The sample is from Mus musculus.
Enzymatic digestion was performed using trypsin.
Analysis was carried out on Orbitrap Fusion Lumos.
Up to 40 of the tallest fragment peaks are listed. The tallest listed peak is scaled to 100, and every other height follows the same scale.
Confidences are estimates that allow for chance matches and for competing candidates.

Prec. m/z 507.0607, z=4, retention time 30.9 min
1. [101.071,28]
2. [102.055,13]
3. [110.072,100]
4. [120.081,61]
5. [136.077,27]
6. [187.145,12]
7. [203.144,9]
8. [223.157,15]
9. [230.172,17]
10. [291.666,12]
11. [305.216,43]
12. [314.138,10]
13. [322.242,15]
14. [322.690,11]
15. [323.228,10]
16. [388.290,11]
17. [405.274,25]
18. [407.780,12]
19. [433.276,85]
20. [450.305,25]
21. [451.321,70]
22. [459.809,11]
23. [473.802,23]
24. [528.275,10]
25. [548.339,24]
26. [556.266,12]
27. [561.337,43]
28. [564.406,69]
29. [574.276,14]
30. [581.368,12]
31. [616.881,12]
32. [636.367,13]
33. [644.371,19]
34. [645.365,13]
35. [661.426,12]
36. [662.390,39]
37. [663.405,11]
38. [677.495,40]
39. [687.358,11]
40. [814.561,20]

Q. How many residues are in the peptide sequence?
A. Length: 12 residues.

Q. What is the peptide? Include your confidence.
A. (tmtpro)-QQTIELGHHILK(tmtpro)
Probability: 0.99
Next best: none found

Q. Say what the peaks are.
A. {"110.072": "imm H", "433.276": "b1", "451.321": "y1", "564.406": "y2", "305.216": "whole tag", "561.337": "b2", "677.495": "y3", "662.390": "b3", "101.071": "imm Q", "405.274": "a1", "814.561": "y4", "644.371": "b3-H2O", "645.365": "b3-NH3", "102.055": "imm E", "616.881": "y8-H2O 2+", "407.780": "y4 2+"}

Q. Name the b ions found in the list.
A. b1, b2 and b3.

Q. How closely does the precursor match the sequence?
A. A theoretical m/z of 507.0580 puts the error at +5.4 ppm.

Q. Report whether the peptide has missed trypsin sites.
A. No missed sites.